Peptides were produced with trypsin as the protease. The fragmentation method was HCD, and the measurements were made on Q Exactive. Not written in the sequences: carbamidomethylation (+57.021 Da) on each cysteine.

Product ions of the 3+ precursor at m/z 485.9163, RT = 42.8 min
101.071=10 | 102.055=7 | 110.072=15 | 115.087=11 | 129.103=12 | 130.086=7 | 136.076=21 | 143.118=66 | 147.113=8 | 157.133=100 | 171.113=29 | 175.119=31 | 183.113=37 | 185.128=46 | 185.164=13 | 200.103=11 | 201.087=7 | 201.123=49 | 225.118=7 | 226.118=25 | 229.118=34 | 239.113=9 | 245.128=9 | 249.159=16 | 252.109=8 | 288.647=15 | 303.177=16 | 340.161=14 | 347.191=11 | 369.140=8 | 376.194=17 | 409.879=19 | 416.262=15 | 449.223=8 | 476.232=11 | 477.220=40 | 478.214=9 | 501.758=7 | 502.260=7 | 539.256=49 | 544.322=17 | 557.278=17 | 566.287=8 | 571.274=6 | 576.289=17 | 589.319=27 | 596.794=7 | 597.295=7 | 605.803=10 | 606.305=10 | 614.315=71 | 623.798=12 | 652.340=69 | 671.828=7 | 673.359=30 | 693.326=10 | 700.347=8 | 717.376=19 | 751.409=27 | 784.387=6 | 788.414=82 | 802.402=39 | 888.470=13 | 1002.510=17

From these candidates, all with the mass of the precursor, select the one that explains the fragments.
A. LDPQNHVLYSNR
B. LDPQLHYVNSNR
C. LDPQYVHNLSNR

LDPQNHVLYSNR, listed as A.

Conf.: firm
Peak assignments:
* 101.071 = imm. Q
* 110.072 = imm. H
* 136.076 = imm. Y
* 175.119 = y1
* 201.123 = a2
* 229.118 = b2
* 340.161 = int. PQN
* 376.194 = y3
* 409.879 = y10^3
* 477.220 = int. PQNH
* 501.758 = y8^2
* 502.260 = y8^2 isotope
* 539.256 = y4
* 557.278 = y9-17^2
* 576.289 = int. PQNHV
* 605.803 = y10-17^2
* 606.305 = y10-17^2 isotope
* 614.315 = y10^2
* 652.340 = y5
* 671.828 = y11^2
* 751.409 = y6
* 888.470 = y7
* 1002.510 = y8